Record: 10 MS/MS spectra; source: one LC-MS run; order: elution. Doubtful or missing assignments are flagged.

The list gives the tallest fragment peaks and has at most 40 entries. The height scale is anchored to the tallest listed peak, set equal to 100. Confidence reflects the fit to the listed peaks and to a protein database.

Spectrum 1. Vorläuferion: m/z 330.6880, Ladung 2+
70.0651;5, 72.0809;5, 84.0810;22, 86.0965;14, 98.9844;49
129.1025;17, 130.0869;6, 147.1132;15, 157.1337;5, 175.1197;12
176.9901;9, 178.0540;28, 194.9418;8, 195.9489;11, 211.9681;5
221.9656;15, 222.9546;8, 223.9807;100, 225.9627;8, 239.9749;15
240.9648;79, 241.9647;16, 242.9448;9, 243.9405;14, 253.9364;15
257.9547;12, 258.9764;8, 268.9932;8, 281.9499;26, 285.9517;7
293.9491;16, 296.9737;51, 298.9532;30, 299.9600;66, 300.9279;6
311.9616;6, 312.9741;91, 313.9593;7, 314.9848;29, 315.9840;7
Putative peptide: no reliable match

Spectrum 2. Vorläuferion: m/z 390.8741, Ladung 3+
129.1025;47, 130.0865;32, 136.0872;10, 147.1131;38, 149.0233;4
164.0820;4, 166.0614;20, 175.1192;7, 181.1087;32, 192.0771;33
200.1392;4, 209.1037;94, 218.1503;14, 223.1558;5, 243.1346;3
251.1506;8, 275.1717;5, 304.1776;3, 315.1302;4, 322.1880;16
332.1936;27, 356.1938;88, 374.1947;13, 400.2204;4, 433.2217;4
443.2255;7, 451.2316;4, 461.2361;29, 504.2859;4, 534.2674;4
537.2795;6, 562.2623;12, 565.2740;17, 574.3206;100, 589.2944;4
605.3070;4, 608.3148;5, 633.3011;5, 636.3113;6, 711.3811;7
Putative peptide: no confident match

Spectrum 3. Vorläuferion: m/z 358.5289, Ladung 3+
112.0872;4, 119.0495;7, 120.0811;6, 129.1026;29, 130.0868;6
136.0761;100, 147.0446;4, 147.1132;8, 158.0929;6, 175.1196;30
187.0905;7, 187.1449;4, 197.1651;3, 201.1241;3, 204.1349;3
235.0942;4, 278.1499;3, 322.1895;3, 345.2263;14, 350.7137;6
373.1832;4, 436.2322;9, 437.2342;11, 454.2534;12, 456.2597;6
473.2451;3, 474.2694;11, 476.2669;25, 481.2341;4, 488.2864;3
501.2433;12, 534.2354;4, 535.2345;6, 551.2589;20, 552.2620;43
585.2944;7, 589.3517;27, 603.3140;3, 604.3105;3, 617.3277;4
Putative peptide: TRDQVEGLR - 95%
Modified residues: none
Intensity explained: 19%
Bonds covered: 5 of 8
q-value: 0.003
Order not fixed by the main ion series: T1-D3, G7-L8
Interpreted peaks: y1 +R (175.12), y3 +GL (345.23), y4 +E (474.27), b3 +TRD (373.18), b4 +Q (501.24), y1-NH3 (158.09), y4-H2O (456.26), a4 (473.25), Imm-R-NH3 (112.09)

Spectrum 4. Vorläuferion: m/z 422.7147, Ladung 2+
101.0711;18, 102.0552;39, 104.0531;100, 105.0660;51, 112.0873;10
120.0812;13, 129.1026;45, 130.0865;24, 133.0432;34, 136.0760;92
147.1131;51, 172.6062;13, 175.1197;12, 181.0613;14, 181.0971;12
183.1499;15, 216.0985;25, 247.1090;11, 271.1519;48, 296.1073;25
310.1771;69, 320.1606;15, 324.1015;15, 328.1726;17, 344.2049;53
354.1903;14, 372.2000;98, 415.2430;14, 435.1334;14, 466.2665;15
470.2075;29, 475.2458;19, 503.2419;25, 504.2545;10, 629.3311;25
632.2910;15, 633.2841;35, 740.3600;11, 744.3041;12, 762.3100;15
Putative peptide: SQYGVYK - 75%
Interpreted peaks: y1 +K (147.11), y2 +Y (310.18), y4 +GV (466.27), y5 +Y (629.33), b2 +SQ (216.10), y1-H2O (129.10), y1-NH3 (130.09), y6-NH3 (740.36), int(YGV) (320.16), Imm-Q (101.07), Imm-Y (136.08)
Apparently also in the isolation window: RNTMEYC[Carbamidomethyl]YK (3+), giving b2 (271.15), b3 (372.20), y3 (470.21), b4 (503.24), y5 (762.31)

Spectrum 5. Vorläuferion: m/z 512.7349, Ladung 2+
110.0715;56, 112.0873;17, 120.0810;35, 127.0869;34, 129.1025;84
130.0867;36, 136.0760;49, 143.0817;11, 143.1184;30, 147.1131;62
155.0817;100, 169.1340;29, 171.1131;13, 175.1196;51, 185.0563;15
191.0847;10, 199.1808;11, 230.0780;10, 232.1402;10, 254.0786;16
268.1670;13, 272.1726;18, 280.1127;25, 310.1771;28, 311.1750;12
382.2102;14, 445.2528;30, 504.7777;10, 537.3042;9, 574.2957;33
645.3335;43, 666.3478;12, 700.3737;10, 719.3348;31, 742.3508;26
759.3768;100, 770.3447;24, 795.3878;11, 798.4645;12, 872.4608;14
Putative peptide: DNEENIYK - 90%
Modified residues: none
Intensity explained: 26%
Bonds covered: 5 of 7
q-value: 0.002
Order not fixed by the main ion series: D1-N2, N5-I6
Interpreted peaks: y1 +K (147.11), y2 +Y (310.18), y4 +NI (537.30), y5 +E (666.35), y6 +E (795.39), b2 +DN (230.08), y1-H2O (129.10), y1-NH3 (130.09), Imm-Y (136.08)

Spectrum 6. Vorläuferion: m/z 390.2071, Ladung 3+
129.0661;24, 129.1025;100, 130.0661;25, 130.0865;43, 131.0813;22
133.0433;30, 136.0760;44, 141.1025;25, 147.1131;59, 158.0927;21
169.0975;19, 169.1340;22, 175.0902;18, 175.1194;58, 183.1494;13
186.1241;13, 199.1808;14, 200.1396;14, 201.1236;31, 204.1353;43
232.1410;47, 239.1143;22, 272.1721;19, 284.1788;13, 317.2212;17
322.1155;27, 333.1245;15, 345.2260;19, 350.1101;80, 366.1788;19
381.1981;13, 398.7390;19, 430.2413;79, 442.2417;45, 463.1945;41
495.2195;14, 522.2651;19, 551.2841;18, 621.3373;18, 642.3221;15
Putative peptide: no confident match

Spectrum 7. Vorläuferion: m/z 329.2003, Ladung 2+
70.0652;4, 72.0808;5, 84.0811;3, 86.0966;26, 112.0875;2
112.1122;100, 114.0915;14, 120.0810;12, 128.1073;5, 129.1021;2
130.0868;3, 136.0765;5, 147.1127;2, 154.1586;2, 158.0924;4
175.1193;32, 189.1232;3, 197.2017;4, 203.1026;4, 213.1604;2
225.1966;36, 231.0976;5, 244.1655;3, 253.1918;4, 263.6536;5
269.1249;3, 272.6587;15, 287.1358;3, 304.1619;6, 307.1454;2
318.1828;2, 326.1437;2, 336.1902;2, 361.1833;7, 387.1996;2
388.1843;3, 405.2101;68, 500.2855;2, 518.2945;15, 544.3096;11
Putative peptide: no peptide assigned

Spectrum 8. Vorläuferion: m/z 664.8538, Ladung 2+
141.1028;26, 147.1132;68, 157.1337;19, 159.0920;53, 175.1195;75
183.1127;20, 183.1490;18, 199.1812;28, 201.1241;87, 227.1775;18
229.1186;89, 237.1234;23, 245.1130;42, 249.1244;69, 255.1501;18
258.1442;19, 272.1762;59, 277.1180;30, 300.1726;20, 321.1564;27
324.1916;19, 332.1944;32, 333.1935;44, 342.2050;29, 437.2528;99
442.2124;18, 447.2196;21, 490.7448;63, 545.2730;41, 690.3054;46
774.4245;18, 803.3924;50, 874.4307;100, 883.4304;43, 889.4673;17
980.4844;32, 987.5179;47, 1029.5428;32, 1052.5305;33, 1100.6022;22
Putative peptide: EVLLAINEDGQK - 90%
Modified residues: none
Intensity explained: 44%
Bonds covered: 8 of 11
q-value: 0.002
Order not fixed by the main ion series: E1-V2, N7-E8, G10-Q11
Interpreted peaks: y1 +K (147.11), y3 +GQ (332.19), y4 +D (447.22), y6 +NE (690.31), y7 +I (803.39), y8 +A (874.43), y9 +L (987.52), y10 +L (1100.60), b2 +EV (229.12), b3 +L (342.21), y2-NH3 (258.14), b3-H2O (324.19), b9-NH3 (980.48), a2 (201.12), int(LL-CO) (199.18), int(LL) (227.18)

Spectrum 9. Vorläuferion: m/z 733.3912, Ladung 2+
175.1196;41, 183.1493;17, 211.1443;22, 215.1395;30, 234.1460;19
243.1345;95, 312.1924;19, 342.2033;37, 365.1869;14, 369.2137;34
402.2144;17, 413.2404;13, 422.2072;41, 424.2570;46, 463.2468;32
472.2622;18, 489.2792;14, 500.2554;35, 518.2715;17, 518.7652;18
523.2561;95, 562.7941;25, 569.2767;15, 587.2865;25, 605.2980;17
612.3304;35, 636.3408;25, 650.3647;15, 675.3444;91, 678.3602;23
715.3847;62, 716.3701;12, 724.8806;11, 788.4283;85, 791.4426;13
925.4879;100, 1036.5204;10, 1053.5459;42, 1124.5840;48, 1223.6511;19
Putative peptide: no peptide assigned

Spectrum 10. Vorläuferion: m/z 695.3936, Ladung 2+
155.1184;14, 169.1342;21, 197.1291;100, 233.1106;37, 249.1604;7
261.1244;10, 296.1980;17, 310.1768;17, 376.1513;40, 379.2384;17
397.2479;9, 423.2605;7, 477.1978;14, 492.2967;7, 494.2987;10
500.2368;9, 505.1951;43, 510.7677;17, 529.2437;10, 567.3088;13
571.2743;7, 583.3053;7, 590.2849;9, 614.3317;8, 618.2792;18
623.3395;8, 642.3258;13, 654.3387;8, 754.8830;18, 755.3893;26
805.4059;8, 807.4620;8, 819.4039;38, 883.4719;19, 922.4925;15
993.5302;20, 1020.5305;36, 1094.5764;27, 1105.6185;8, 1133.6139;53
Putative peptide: unidentified
Some peaks fit a peptide that may have been co-isolated: YLDHILQHIPYDELVVD (3+), giving b4 (529.24), b5 (642.33), b7 (883.47), b8 (1020.53), b9 (1133.61)

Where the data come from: Sample from Bombyx mori. The sample: material: whole animal; time: pupa, day 3 post-pupation; stage: pupa. Proteins were subjected to digestion with trypsin. For these measurements the instrument was Orbitrap Exploris 480 and fragmentation was done by HCD.